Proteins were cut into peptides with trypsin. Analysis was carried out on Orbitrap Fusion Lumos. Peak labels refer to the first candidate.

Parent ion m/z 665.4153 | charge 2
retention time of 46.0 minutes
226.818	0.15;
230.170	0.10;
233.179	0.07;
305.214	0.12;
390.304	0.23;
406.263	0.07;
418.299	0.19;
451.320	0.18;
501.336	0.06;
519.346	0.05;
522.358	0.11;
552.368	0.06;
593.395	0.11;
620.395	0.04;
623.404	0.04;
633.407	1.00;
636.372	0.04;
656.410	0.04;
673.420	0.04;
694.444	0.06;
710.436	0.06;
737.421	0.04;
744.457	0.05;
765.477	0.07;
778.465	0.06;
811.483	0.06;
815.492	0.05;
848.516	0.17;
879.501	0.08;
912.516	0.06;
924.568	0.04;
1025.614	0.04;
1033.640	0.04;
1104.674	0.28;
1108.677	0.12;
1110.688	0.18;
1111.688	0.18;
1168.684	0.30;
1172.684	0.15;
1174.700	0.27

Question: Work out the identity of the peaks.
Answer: 451.32 -> y1; 305.21 -> tag ion; 406.26 -> b1; 778.47 -> b5; 811.48 -> y5; 501.34 -> b2-H2O; 552.37 -> y2; 710.44 -> y4; 519.35 -> b2; 924.57 -> y6; 656.41 -> parent-H2O++; 623.40 -> y3; 620.40 -> b3

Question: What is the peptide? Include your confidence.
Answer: [TMTpro]-TLTSATK[TMTpro], probability 0.99
Looks chimeric with: [TMTpro]-IM[Oxidation]ATAAK[TMTpro]/2 at m/z 665.41, with 522.36 -> y2; 593.40 -> y3; 636.37 -> b3; 694.44 -> y4; 737.42 -> b4; 765.48 -> y5; 912.52 -> y6